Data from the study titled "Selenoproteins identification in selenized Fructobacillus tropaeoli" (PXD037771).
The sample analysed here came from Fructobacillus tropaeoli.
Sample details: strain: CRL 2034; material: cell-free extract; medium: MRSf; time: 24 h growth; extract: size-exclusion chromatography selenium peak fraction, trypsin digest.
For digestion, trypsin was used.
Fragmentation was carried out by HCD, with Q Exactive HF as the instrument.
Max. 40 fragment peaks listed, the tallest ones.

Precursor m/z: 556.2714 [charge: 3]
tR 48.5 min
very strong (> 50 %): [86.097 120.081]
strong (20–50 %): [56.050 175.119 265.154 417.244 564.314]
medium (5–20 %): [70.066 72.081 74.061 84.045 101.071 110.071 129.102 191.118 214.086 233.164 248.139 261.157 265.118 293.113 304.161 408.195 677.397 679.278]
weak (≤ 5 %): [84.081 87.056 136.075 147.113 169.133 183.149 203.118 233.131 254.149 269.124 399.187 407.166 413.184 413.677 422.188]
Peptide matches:
1. QGTHGTNFM(+15.99)IFLER: 0.90
Calculated mass: 1665.7933 Da
Explained intensity: 68%
Cleavages seen: 6 of 13
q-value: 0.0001
Measured neutral mass: 1665.792 Da
Fragment matches: Imm-T (74.061), Imm-E-18 (84.045), Imm-L/I (86.097), Imm-N (87.056), a1 (101.071), Imm-H (110.071), Imm-F (120.081), y1 (175.119), int. IF-28 (233.164), int. IF (261.157), b3-18 (269.124), y2 (304.161), b4-17 (407.166), int. FM(+15.99)I (408.195), b8-18^2 (413.184), b8-17^2 (413.677), y3 (417.244), b8^2 (422.188), y4 (564.314), y5 (677.397), b7-17 (679.278)